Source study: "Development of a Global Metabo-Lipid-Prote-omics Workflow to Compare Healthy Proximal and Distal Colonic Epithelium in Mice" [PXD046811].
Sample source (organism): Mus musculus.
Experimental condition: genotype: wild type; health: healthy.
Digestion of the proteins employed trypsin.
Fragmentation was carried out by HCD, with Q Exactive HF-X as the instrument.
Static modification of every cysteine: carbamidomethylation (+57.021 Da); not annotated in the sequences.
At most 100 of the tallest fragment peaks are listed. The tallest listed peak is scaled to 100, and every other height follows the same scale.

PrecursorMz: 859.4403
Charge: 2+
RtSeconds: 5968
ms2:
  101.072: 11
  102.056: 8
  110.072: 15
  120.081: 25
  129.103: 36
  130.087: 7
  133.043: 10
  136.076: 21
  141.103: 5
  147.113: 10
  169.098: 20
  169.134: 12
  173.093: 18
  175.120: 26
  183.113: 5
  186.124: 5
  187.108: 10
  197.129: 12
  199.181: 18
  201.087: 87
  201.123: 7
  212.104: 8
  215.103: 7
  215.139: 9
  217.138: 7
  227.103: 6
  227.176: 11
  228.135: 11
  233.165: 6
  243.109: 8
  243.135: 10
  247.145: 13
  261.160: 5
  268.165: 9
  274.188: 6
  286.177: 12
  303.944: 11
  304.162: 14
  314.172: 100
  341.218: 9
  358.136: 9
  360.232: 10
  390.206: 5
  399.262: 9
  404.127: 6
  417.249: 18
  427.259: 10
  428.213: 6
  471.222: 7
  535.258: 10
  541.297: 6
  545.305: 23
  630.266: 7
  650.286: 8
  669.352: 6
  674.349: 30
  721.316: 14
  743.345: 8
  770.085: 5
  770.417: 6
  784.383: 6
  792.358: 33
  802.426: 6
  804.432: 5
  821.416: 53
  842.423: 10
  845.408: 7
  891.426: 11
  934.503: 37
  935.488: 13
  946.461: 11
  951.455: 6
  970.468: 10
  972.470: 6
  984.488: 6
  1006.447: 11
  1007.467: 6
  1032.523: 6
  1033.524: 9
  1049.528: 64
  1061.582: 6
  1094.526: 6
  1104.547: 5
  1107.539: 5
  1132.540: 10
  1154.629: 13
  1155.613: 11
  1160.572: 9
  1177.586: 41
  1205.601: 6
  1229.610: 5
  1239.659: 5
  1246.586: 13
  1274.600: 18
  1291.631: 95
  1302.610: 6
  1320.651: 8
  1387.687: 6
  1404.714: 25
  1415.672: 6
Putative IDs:
- AEIINQDLFEQLER, probability 0.99
Elemental formula: C75H120N20O26 | Matched intensity: 59% | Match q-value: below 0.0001 | Species: Mus musculus | Observed mass: 1716.866 Da | Order not shown by the fragments: A1-E2
Ion assignments: {"314.172": "b3", "1291.631": "y10", "201.087": "b2", "1049.528": "y8", "821.416": "y6", "1177.586": "y9", "934.503": "y7", "674.349": "y5", "175.120": "y1", "1404.714": "y11", "120.081": "immonium F", "545.305": "y4", "199.181": "int(II-CO)", "417.249": "y3", "173.093": "a2", "1274.600": "y10-NH3", "304.162": "y2", "286.177": "a3", "228.135": "int(IN)", "227.176": "int(II)", "101.072": "immonium Q", "427.259": "b4", "243.135": "int(EI)", "358.136": "int(NQD)", "399.262": "a4", "341.218": "int(IIN)", "215.139": "int(EI-CO)", "102.056": "immonium E", "243.109": "int(NQ)", "471.222": "int(INQD)", "669.352": "b6", "541.297": "b5", "784.383": "b7", "233.165": "int(LF-CO)", "1387.687": "y11-NH3", "261.160": "int(LF)", "390.206": "int(LFE)"}
Probably co-isolated: MIKPFFHSLCDKYSNVVFLEVDVDDCQDVAADCEVK (5+), giving y1 147.113, y4 535.258, y5 650.286, y6 721.316, y7 792.358, y8 891.426, y9 1006.447